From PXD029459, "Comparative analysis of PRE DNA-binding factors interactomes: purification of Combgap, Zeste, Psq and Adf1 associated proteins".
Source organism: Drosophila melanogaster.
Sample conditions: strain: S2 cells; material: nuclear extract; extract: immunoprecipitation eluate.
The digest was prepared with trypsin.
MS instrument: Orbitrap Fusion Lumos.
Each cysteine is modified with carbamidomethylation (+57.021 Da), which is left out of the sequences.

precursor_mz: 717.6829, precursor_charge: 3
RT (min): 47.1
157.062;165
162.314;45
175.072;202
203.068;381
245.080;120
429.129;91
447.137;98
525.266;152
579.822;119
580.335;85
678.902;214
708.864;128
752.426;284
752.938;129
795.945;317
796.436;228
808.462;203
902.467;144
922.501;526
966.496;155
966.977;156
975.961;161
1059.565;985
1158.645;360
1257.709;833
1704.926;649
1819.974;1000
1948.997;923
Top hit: SDEDNSFVVVHNGIITNYK
Assignment confidence: 0.99
Modified residues: none
Elemental formula: C94H143N25O33
Explained intensity: 86%
Bonds covered: 12 of 18
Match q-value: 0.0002
Protein: glutamine--fructose-6-phosphate transaminase (isomerizing) (Gfat2, Q9VAW3)
Position in protein: 109-127
Fragment matches: a2 (175.072), b2 (203.068), DE internal (245.080), b4-18 (429.129), b4 (447.137), y4 (525.266), y10(2+) (579.822), y12(2+) (678.902), y13(2+) (752.426), y14(2+) (795.945), y7 (808.462), y8 (922.501), y17-17(2+) (966.496), y9 (1059.565), y10 (1158.645), y11 (1257.709), y15 (1704.926), y16 (1819.974), y17 (1948.997)